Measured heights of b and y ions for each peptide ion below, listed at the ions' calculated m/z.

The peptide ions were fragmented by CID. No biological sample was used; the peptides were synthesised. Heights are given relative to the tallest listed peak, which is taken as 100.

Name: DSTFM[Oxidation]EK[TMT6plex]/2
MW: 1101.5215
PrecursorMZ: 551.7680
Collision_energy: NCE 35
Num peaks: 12
203.066 1 b2
304.114 33 b3
376.276 65 y1
400.215 54 y4++
451.182 86 b4
494.255 6 y6++
505.318 65 y2
598.218 25 b5
652.354 100 y3
727.260 20 b6
799.422 25 y4
900.470 3 y5

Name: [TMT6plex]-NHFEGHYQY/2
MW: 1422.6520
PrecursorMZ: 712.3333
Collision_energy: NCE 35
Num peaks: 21
310.140 9 y2
344.213 4 b1
379.195 1 b4++
407.706 2 b5++
472.201 2 y7++
473.203 10 y3
476.235 47 b6++
481.272 7 b2
540.730 3 y8++
557.767 52 b7++
610.262 6 y4
621.796 100 b8++
628.340 11 b3
667.283 19 y5
757.383 22 b4
796.326 5 y6
814.405 13 b5
943.394 5 y7
951.463 32 b6
1080.453 2 y8
1114.527 24 b7

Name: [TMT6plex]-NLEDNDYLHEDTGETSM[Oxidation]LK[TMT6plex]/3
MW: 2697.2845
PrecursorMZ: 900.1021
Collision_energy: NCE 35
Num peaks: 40
344.213 4 b1
376.276 56 y1
457.297 8 b2
489.360 16 y2
505.773 8 y7++
586.340 12 b3
636.395 40 y3
672.325 48 b9++
678.332 8 y10++
701.367 48 b4
723.427 72 y4
736.846 76 b10++
746.861 32 y11++
794.360 100 b11++
803.403 12 y12++
815.410 60 b5
824.475 48 y5
844.884 32 b12++
873.394 88 b13++
884.935 16 y13++
930.437 64 b6
937.916 32 b14++
942.448 8 y14++
953.518 12 y6
988.440 76 b15++
999.470 20 y15++
1010.539 28 y7
1031.956 12 b16++
1056.983 28 y16++
1093.500 40 b7
1105.473 16 b17++
1111.587 28 y8
1121.505 4 y17++
1162.015 20 b18++
1206.584 76 b8
1226.614 32 y9
1343.643 8 b9
1355.656 20 y10
1492.715 4 y11
1883.889 8 y14

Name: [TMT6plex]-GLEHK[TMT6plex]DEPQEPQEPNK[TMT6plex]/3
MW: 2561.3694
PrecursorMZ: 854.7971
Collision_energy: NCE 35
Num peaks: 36
287.192 2 b1
376.276 14 y1
400.276 3 b2
471.266 4 y6++
490.319 4 y2
512.321 6 b5++
529.318 12 b3
569.835 100 b6++
587.371 76 y3
599.817 1 y8++
634.356 48 b7++
648.343 5 y9++
666.377 4 b4
682.882 3 b8++
712.865 2 y10++
716.414 8 y4
746.912 18 b9++
811.433 100 b10++
844.473 1 y5
859.959 1 b11++
923.989 9 b12++
941.525 63 y6
949.007 4 y12++
988.510 41 b13++
1017.536 6 y13++
1023.635 2 b5
1070.568 5 y7
1082.058 2 y14++
1094.058 3 b15++
1138.662 14 b6
1267.705 10 b7
1295.679 17 y9
1424.722 7 y10
1492.816 2 b9
1539.749 1 y11
1621.859 5 b10

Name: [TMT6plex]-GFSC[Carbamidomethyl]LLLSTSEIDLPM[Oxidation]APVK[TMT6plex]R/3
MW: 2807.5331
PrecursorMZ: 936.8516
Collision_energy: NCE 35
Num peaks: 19
522.315 21 y7++
578.857 100 y8++
681.323 7 b4
728.498 21 y4
794.407 21 b5
851.474 7 y13++
894.990 14 y14++
907.491 43 b6
1020.575 50 b7
1043.623 43 y7
1107.607 14 b8
1156.707 7 y8
1208.655 7 b9
1271.734 14 y9
1295.687 14 b10
1317.718 14 b20++
1424.729 7 b11
1652.840 64 b13
1765.924 14 b14

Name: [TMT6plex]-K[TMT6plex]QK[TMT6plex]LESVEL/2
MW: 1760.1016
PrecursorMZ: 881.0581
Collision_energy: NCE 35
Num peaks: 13
523.818 4 y7++
587.428 9 b1
593.418 12 b4++
657.939 93 b5++
701.455 66 b6++
715.487 5 b2
750.990 41 b7++
815.511 100 b8++
1046.630 5 y7
1072.745 2 b3
1174.688 6 y8
1185.829 2 b4
1314.871 2 b5

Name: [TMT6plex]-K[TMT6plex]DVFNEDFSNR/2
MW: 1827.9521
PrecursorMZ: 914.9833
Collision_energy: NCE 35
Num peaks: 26
376.194 2 y3
523.262 86 y4
531.821 2 b5++
564.259 5 y9++
587.428 23 b1
596.342 4 b6++
621.773 4 y10++
638.289 17 y5
653.856 33 b7++
702.455 75 b2
727.390 7 b8++
767.332 4 y6
770.906 3 b9++
801.523 11 b3
827.927 22 b10++
881.375 6 y7
948.592 8 b4
1028.443 10 y8
1062.635 11 b5
1127.512 61 y9
1191.677 19 b6
1242.539 19 y10
1306.704 100 b7
1453.773 4 b8
1540.805 1 b9
1654.848 15 b10

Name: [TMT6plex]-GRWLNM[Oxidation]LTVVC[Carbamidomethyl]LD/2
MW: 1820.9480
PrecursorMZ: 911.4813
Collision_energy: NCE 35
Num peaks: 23
407.159 8 y3
443.293 3 b2
502.271 3 b6++
506.228 5 y4
558.813 4 b7++
605.296 5 y5
609.337 24 b8++
629.372 3 b3
658.871 47 b9++
706.344 4 y6
708.405 56 b10++
742.456 32 b4
768.389 6 y12++
788.420 100 b11++
819.428 4 y7
844.963 63 b12++
856.499 11 b5
1003.534 5 b6
1080.506 3 y9
1116.619 8 b7
1217.666 5 b8
1316.735 13 b9
1415.803 18 b10

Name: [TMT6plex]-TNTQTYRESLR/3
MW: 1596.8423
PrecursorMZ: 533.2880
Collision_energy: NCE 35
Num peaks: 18
175.119 31 y1
288.203 6 y2
331.218 16 b1
375.235 43 y3
412.225 12 y6++
445.261 35 b2
462.749 14 y7++
504.278 47 y4
546.308 24 b3
547.793 33 b7++
577.302 12 y9++
612.315 59 b8++
634.323 14 y10++
655.831 69 b9++
674.367 29 b4
712.373 100 b10++
775.415 18 b5
938.478 4 b6